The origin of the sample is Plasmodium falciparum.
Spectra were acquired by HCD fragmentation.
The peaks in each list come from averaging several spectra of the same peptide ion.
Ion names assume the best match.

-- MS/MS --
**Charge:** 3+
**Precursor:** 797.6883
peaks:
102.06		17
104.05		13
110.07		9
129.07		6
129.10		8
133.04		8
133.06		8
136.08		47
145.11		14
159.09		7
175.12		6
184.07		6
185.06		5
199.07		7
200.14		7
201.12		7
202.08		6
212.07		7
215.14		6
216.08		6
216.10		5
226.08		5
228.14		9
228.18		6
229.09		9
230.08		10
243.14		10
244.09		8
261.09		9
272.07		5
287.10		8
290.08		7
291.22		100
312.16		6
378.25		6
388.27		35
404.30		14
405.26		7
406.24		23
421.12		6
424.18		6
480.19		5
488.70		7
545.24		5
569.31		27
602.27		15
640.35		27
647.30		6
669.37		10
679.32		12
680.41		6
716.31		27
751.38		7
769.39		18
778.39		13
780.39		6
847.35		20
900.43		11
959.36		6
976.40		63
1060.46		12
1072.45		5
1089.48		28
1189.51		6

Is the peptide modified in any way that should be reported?
Yes. On the peptide: an iTRAQ 4-plex tag on the N-terminus, carbamidomethylation on C11 and an iTRAQ 4-plex tag on K17.

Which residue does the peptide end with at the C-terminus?
That is lysine (K).

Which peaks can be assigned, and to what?
291.22 [y1 +K[iTRAQ4plex]], 406.24 [y2 +D], 569.31 [y3 +Y], 640.35 [y4 +A], 769.39 [y5 +E], 900.43 [y6 +M], 1060.46 [y7 +C[Carbamidomethyl]], 1189.51 [y8 +E], 602.27 [b4], 716.31 [b5 +N], 847.35 [b6 +M], 976.40 [b7 +E], 1089.48 [b8 +L], 751.38 [y5-H2O], 959.36 [b7-NH3], 1072.45 [b8-NH3], 202.08 [ND-CO internal], 215.14 [EL-CO internal], 229.09 [NN internal], 230.08 [ND internal], 243.14 [EL internal], 261.09 [ME internal], 272.07 [EC[Carbamidomethyl]-H2O internal], 290.08 [EC[Carbamidomethyl] internal], 421.12 [EC[Carbamidomethyl]M internal], 102.06 [imm(E)], 104.05 [imm(M)], 133.04 [imm(C(cam))], 136.08 [imm(Y)], 145.11 [tag ion]

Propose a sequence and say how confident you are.
1. [iTRAQ4plex]-NNNDNMELLEC[Carbamidomethyl]MEAYDK[iTRAQ4plex]	99%

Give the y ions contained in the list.
y1, y2, y3, y4, y5, y6, y7 and y8.

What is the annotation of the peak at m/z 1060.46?
The ion y7 accounts for m/z 1060.46: the last 7 residues (CMEAYDK), charge 1+.

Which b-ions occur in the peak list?
b4, b5, b6, b7 and b8.